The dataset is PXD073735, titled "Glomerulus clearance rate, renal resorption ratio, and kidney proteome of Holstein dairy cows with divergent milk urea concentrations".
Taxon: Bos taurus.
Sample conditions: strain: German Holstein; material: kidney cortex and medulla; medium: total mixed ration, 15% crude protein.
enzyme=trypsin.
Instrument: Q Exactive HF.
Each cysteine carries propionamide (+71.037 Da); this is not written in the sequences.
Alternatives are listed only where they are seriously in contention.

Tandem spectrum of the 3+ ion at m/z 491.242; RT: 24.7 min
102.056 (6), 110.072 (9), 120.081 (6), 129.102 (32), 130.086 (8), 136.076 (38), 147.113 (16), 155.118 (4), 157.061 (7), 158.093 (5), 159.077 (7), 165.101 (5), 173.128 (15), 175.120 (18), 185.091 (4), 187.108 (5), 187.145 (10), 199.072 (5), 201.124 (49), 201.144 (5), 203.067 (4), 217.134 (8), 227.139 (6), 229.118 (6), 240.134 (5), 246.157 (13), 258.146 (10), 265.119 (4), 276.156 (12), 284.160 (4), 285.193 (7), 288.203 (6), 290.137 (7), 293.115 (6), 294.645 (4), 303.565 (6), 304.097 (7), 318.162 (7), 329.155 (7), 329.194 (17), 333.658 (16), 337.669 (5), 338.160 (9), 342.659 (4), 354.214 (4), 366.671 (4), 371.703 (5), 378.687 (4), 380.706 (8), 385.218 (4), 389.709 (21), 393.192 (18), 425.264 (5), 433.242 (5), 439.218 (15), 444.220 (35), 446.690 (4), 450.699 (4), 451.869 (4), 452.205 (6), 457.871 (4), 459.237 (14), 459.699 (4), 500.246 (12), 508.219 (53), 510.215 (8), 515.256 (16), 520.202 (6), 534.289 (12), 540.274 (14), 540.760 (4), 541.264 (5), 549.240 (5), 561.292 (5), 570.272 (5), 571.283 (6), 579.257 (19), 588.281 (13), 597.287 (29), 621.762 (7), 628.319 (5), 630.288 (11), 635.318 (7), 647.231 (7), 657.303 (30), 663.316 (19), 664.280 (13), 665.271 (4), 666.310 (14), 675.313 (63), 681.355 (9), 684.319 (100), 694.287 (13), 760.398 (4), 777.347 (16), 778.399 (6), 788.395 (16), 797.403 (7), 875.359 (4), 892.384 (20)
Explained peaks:
  147.113 y1
  276.156 y2
  439.218 y3
  597.287 y5
  684.319 y6
  342.659 y6++
  797.403 y7
  285.193 b3
  459.237 b4
  588.281 b5
  294.645 b5++
  675.313 b6
  338.160 b6++
  788.395 b7
  129.102 y1-H2O
  130.086 y1-NH3
  258.146 y2-H2O
  290.137 y5-H2O++
  666.310 y6-H2O
  333.658 y6-H2O++
  570.272 b5-H2O
  657.303 b6-H2O
  329.155 b6-H2O++
  760.398 a7
  159.077 internal GT
  173.128 internal SI-CO
  201.124 internal SI
  265.119 internal TY
  293.115 internal YE
  304.097 internal CE
  102.056 immonium E
  136.076 immonium Y
Peptide candidates:
  KGVCESISGTYEK (prob. 0.99)
Modified residues: only the fixed ones
Theoretical neutral mass: 1470.7024 Da
Explained intensity: 48%
Precursor neutral mass: 1470.704 Da
Likely interfering peptide: DIRDYNDADM(+15.99)AR (3+), giving y1 175.120, b2 229.118, y2 246.157, b3 385.218, y3 393.192, b4 500.246, y4 508.219, y5 579.257, y6 694.287, b6 777.347, b7 892.384